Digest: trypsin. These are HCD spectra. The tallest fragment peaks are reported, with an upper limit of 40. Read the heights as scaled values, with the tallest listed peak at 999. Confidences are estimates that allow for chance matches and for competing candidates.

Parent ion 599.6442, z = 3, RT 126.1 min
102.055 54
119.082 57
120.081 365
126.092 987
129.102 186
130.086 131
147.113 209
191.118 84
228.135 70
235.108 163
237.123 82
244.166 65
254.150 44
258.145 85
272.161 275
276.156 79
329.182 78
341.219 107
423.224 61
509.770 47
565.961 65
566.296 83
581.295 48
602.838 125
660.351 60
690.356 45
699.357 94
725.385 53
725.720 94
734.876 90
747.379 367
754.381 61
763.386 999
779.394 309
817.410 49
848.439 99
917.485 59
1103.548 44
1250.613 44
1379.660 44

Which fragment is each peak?
147.11 [y(1)], 276.16 [y(2)], 423.22 [y(3)], 581.30 [y(5)], 779.39 [y(7)], 699.36 [y(12)²⁺], 734.88 [y(13)²⁺], 763.39 [y(14)²⁺], 272.16 [b(2)], 329.18 [b(3)], 509.77 [b(9)²⁺], 129.10 [y(1)-H2O], 130.09 [y(1)-NH3], 258.15 [y(2)-H2O], 690.36 [y(12)-H2O²⁺], 754.38 [y(14)-H2O²⁺], 254.15 [b(2)-H2O], 244.17 [a(2)], 235.11 [internal-FS], 102.06 [E immonium], 120.08 [F immonium]

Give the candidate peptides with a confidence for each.
(+42.01)-TKGAFSRLDPTGTFEK
Match confidence: confident